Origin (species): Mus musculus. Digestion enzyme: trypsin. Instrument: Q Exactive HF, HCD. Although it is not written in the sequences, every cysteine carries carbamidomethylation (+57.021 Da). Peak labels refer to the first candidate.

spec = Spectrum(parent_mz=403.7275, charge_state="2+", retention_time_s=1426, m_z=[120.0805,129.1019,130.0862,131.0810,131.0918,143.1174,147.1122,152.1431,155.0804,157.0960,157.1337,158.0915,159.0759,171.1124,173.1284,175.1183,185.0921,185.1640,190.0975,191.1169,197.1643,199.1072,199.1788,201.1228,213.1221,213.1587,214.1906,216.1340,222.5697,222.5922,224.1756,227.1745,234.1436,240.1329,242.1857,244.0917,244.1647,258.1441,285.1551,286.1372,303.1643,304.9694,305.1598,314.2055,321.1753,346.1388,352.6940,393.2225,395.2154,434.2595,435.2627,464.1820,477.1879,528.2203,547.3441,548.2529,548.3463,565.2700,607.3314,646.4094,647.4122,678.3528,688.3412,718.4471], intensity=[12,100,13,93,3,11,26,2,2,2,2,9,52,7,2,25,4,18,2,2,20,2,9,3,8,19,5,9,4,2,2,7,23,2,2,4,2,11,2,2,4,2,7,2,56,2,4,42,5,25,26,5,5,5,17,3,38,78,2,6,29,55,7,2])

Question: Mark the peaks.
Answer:
175.1183  y1 +R
393.2225  y3 +AF
565.2700  y5 +GD
678.3528  y6 +I
242.1857  b2 +KI
158.0915  y1-17
305.1598  y2-17
224.1756  b2-18
199.1072  b4-17^2
214.1906  a2
395.2154  p-17^2
244.0917  internal-GDA
286.1372  internal-IGD
120.0805  imm. F

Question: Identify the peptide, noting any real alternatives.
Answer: KIGDAFR
Estimated probability: 95%

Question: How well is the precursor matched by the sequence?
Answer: theoretical_mz=403.7296; error=-5.2 ppm.